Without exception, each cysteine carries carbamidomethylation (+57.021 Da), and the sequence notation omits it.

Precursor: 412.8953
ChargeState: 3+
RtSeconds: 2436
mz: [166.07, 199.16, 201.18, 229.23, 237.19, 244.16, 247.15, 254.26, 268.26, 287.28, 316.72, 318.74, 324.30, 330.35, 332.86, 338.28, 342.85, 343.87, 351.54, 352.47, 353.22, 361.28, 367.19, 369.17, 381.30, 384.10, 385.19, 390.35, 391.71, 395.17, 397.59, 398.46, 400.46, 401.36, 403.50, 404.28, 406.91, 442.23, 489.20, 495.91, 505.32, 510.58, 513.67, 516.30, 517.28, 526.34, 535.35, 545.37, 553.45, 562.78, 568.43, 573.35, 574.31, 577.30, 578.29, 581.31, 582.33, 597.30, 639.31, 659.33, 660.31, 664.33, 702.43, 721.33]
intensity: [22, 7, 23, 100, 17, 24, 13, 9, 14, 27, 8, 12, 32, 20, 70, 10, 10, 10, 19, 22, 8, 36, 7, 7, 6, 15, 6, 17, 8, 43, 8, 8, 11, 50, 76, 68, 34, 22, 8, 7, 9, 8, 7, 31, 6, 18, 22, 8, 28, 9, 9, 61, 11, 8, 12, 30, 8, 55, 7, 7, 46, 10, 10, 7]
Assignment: VHLGQEGIRDL, probability 0.99
Elemental formula: C53H89N17O17 | Monoisotopic mass: 1235.6622 Da | Explained intensity: 30% | Bond coverage: 6 of 10 | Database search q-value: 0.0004 | From protein: FRAS1-related extracellular matrix protein 2 (FREM2, Q5SZK8) | Position in protein: 1383-1393 | Taxon: Homo sapiens
Fragment matches:
y2 +DL: 247.15
y4 +IR: 516.30
y5 +G: 573.35
y5++: 287.28
y6 +E: 702.43
b2 +VH: 237.19
b5 +LGQ: 535.35
b5++: 268.26
b6 +E: 664.33
b6++: 332.86
b7 +G: 721.33
b7++: 361.28
b9++ +IR: 495.91
b10++ +D: 553.45
precursor-H2O+++: 406.91
y5 M+1: 574.31

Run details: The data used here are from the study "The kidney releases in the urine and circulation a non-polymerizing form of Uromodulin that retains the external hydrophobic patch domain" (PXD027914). Sample from Homo sapiens. Recorded for this sample: method: Orbitrap Fusion Lumos, chymotrypsin digest, CID. Enzyme: chymotrypsin. Fragmentation: CID. Expect fragment mass errors of up to 0.5 m/z.